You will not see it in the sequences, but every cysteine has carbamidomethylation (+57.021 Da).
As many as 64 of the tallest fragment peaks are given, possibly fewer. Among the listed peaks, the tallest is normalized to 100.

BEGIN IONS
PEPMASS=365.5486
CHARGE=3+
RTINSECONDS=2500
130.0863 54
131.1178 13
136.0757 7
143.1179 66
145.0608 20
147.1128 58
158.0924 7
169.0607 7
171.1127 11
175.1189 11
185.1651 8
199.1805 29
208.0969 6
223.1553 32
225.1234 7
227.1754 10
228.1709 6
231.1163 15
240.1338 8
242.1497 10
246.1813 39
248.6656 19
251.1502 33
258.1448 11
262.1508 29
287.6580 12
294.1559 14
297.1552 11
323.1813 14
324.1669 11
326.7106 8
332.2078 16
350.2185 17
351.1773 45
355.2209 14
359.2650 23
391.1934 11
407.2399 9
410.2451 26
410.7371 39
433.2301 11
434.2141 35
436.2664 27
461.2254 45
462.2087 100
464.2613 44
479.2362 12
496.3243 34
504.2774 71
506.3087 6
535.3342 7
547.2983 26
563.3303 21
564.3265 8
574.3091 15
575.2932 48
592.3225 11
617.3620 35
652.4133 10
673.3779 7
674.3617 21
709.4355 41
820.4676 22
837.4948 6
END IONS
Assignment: SGLQGGVHIVK
Reliability: firm, 99%
Modifications: none | Chemical formula: C48H83N15O14 | Theoretical neutral mass: 1093.6244 Da | Precursor error: -0.4 ppm | Intensity explained: 34% | Bond coverage: 8 of 10 | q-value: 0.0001 | Stretches of unproven order: S1-G2, G6-V7
Matched peaks: 130.0863: y1-NH3, 145.0608: b2, 147.1128: y1, 228.1709: y2-H2O, 240.1338: b3-H2O, 246.1813: y2, 248.6656: y4++, 258.1448: b3, 294.1559: internal-GVH, 326.7106: y6++, 350.2185: internal-VHI, 351.1773: internal-GGVH, 355.2209: y7++, 359.2650: y3, 407.2399: internal-GVHI, 410.7371: y8-NH3++, 496.3243: y4, 652.4133: y6, 709.4355: y7, 820.4676: y8-NH3, 837.4948: y8

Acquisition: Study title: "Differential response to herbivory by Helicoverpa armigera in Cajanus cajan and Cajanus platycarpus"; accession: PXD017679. Sample from Cajanus cajan. Sample details: material: leaf. Proteins were digested with trypsin. These spectra were measured on Q Exactive HF.